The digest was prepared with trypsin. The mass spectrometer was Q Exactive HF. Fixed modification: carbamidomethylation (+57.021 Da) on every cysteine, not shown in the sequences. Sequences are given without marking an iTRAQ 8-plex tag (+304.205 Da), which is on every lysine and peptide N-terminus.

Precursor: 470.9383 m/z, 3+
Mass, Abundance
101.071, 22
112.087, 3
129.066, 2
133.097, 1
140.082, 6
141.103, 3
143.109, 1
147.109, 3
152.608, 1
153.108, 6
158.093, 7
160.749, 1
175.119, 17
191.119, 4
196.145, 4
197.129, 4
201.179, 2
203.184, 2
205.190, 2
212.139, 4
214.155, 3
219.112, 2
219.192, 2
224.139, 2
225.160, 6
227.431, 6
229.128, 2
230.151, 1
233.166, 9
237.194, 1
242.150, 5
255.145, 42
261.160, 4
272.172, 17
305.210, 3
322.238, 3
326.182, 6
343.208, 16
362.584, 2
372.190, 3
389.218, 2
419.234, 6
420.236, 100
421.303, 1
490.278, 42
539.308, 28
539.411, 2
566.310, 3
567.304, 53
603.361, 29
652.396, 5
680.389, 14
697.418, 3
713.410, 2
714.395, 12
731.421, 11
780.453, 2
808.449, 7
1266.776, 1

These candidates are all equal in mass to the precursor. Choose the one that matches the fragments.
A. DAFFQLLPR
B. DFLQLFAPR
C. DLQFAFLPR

Result: B, DFLQLFAPR.

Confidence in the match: 0.99
Annotation: 175.119 y1, 272.172 y2, 343.208 y3, 490.278 y4, 603.361 y5, 731.421 y6, 420.236 b1, 567.304 b2, 680.389 b3, 808.449 b4, 158.093 y1-17, 255.145 y2-17, 326.182 y3-17, 714.395 y6-17, 539.308 a2, 652.396 a3, 780.453 a4, 191.119 internal-FA-28, 214.155 internal-LQ-28, 219.112 internal-FA, 233.166 internal-FL-28, 242.150 internal-LQ, 261.160 internal-FL, 389.218 internal-FLQ, 101.071 immonium Q, 112.087 immonium R-17, 305.210 tag ion